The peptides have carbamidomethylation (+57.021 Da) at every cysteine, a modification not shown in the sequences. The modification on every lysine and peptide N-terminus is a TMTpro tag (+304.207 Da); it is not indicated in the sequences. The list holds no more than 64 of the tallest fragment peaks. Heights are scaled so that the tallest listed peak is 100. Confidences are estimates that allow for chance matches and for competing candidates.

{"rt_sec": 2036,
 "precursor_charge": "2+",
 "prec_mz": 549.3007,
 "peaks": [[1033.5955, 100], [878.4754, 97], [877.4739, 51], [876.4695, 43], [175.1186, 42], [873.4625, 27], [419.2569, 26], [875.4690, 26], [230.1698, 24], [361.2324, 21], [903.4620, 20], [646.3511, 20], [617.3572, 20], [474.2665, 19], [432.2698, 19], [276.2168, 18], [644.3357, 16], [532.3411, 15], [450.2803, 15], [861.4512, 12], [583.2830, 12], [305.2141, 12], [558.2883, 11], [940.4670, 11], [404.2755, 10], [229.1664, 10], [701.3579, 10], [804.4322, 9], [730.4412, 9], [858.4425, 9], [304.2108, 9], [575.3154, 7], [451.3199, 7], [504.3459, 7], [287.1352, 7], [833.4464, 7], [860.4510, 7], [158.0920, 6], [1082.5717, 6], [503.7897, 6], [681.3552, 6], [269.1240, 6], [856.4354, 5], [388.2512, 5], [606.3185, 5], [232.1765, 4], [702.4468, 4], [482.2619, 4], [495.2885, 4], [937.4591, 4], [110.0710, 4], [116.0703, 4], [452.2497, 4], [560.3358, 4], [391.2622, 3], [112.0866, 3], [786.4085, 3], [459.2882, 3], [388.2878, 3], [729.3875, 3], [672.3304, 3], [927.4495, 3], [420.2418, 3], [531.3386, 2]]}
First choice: M[+15.9949]ATGLER
Reliability: fairly high, 90%
Bond coverage: 5 of 6 | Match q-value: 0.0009 | Organism: Mus musculus | Order not shown by the fragments: L5-E6
Fragment assignments: y(1) 175.1186, y(6) 646.3511, b(4)-64 617.3572, y(4) 474.2665, cleaved tag 305.2141, y(5)-17 558.2883, b(5)-64 730.4412, y(5) 575.3154, y(2)-17 287.1352, y(1)-17 158.0920, b(4) 681.3552, b(3)-18 606.3185, a(2) 495.2885, b(1) 452.2497, b(3)-64 560.3358, Imm-R-17 112.0866, b(2)-64 459.2882

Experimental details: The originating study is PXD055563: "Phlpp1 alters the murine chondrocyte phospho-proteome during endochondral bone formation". The sample is from Mus musculus. Recorded for this sample: material: chondrocytes; extract: total protein (unenriched); fraction: 06. For digestion, trypsin was used. Mass spectrometer: Orbitrap Fusion Lumos.